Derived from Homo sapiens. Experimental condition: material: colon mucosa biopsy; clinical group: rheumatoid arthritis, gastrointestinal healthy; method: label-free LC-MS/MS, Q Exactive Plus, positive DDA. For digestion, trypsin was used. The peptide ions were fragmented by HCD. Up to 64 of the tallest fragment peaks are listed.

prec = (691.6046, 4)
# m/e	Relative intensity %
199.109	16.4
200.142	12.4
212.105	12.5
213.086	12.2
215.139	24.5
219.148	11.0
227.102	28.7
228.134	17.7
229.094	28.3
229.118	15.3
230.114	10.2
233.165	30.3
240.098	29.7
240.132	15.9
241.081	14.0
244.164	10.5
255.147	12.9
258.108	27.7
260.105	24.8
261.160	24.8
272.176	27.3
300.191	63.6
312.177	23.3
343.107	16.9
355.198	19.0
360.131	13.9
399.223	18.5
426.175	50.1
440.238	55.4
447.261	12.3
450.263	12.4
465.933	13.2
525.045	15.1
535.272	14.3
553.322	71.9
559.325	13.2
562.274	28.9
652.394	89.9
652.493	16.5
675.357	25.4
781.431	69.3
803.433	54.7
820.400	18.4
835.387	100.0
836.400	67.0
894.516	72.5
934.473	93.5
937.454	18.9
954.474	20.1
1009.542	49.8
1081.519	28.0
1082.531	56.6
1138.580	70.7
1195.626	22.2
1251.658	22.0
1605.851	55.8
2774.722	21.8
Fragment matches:
PE-CO internal	199.109
y3-NH3^2	212.105
PE internal	227.102
LN internal	228.134
NN internal	229.094
DL internal	229.118
a2	230.114
b2-H2O	240.098
b2-NH3	241.081
b2	258.108
MQ internal	260.105
y2	312.177
PEK internal	355.198
NNM internal	360.131
b3-H2O	426.175
y3	440.238
y4	553.322
y5	652.394
y6	781.431
y13^2	803.433
y7	894.516
y8	1009.542
y9	1138.580
y10	1251.658
y13	1605.851
Assignment: EQWLNNMQIPEKLEDLEVIQHR picked at isotope +1
Confidence: probable
Formula: C121H192N34O38S; Explained intensity: 52%; Bond coverage: 11 of 21; Observed mass: 2762.389 Da (M+1 peak); Order not shown by the fragments: E1-Q2, W3-I9, P10-K12, H21-R22